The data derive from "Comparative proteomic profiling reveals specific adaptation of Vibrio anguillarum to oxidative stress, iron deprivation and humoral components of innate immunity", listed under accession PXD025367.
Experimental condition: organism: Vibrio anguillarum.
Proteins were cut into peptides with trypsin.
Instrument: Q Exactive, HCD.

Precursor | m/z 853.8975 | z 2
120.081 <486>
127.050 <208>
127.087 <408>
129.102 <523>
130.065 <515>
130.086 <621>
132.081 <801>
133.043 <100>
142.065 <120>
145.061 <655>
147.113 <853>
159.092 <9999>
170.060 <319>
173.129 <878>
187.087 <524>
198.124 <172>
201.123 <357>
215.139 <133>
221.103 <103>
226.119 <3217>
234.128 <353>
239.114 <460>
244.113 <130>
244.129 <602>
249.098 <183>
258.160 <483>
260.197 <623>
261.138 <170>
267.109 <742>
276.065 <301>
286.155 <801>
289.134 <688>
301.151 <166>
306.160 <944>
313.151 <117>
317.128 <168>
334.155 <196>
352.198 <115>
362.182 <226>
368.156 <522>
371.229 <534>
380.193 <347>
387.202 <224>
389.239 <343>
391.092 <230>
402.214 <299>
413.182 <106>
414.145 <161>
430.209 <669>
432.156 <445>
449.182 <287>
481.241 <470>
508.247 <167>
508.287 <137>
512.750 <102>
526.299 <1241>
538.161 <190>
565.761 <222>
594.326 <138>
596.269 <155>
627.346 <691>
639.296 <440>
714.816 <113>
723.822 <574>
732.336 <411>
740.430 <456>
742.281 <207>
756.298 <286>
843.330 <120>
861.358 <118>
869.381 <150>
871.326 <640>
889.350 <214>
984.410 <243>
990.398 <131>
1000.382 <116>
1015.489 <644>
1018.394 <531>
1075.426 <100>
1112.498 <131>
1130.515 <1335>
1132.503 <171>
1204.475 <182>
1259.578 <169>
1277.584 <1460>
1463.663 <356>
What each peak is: 147.11 [y1+], 260.20 [y2+], 389.24 [y3+], 526.30 [y4+], 627.35 [y5+], 740.43 [y6+], 1015.49 [y8+], 508.25 [y8++], 1130.52 [y9+], 565.76 [y9++], 1277.58 [y10+], 639.30 [y10++], 1463.66 [y11+], 732.34 [y11++], 145.06 [b1+], 244.13 [b2+], 430.21 [b3+], 129.10 [y1-H2O+], 130.09 [y1-NH3+], 371.23 [y3-H2O+], 508.29 [y4-H2O+], 1112.50 [y9-H2O+], 1259.58 [y10-H2O+], 723.82 [y11-NH3++], 226.12 [b2-H2O+], 402.21 [a3+], 215.14 [int LT], 221.10 [int TH-H2O], 239.11 [int TH], 249.10 [int HE-H2O], 258.16 [int VW-CO], 267.11 [int HE], 276.07 [int DC(cam)], 286.16 [int VW], 306.16 [int WF-CO], 334.16 [int WF], 352.20 [int LTH], 362.18 [int HEI-H2O], 368.16 [int THE], 380.19 [int HEI], 391.09 [int DC(cam)D], 449.18 [int WFD], 481.24 [int LTHE], 538.16 [int FDC(cam)D], 120.08 [imm. F], 133.04 [imm. C(cam)], 159.09 [imm. W]
Shortlist:
1. (carb)-TVWFDC(cam)DLTHEIK, 0.85
PTMs: carbamylation on the N-terminus and carbamidomethylation on C6 | Calculated monoisotopic mass: 1705.7770 Da | Precursor mass error: +2.0 ppm | Share of listed intensity explained: 76% | Order not shown by the fragments: C6-D7